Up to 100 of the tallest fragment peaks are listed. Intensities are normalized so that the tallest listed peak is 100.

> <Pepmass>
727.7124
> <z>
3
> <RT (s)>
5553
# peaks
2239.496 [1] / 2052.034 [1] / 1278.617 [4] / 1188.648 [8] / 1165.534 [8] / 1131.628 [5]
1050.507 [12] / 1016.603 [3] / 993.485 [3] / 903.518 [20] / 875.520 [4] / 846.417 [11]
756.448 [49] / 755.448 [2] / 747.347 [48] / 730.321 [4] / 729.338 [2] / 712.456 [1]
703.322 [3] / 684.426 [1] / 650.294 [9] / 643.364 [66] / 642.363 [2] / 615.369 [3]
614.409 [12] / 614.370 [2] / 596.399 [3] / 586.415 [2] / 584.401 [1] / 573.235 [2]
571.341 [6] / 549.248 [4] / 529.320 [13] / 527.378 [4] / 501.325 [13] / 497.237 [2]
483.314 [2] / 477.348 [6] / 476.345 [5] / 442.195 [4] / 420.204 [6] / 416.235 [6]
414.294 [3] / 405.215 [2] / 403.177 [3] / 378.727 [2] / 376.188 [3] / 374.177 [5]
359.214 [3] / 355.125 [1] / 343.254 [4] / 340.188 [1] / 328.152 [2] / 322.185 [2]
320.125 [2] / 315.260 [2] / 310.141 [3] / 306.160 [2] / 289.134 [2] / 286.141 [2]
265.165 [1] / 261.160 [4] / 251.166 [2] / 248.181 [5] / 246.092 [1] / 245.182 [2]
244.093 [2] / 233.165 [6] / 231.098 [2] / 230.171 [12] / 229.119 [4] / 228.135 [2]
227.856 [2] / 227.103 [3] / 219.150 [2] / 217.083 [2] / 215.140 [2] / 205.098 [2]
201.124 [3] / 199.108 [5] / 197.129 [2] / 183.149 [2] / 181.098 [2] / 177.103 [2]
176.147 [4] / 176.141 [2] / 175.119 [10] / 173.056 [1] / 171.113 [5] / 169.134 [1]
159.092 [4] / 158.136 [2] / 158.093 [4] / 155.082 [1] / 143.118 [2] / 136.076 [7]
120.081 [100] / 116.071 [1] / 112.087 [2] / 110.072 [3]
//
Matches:
1. [TMT6plex]-EGINIFLDGFVPTENMR (confidence 0.99)
PTMs: a TMT 6/10/11-plex tag on the N-terminus; Intensity explained: 81%; Bonds covered: 16 of 16; From protein: Protein Pixie (pix, Q9VSS1); Residues: 315-331; Neutral mass: 2180.115 Da
Annotation: y1 175.119 | y2 306.160 | y3 420.204 | y4 549.248 | y5 650.294 | y6 747.347 | y6²⁺ 374.177 | y7 846.417 | y8 993.485 | y9 1050.507 | y10 1165.534 | y11 1278.617 | b1 359.214 | b2 416.235 | b3 529.320 | b4 643.364 | b5 756.448 | b6 903.518 | b7 1016.603 | b8 1131.628 | b9 1188.648 | y1-NH3 158.093 | y2-NH3 289.134 | y3-NH3 403.177 | y6-H2O 729.338 | y6-NH3 730.321 | a3 501.325 | a4 615.369 | a6 875.520 | int(GI-CO) 143.118 | int(VP-CO) 169.134 | int(GI) 171.113 | int(DG) 173.056 | int(GF-CO) 177.103 | int(PT-H2O) 181.098 | int(VP) 197.129 | int(PT) 199.108 | int(LD-CO) 201.124 | int(GF) 205.098 | int(IN) 228.135 | int(LD) 229.119 | int(TE) 231.098 | int(IF-CO) 233.165 | int(EN) 244.093 | int(NM) 246.092 | int(IF) 261.160 | int(LDG) 286.141 | int(PTE-H2O) 310.141 | int(DGF) 320.125 | int(PTE) 328.152 | int(FLD) 376.188 | int(PTEN) 442.195 | int(PTENM) 573.235 | imm R-NH3 112.087 | imm F 120.081 | tag ion 230.171

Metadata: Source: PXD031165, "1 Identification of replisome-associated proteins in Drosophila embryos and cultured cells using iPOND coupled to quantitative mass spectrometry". Species: Drosophila melanogaster. Conditions of this sample: extract: iPOND streptavidin pull-down of EdU-labelled nascent chromatin; multiplexed conditions: EdU pulse and thymidine chase replicates. The protease used was trypsin. Spectra were acquired by HCD fragmentation.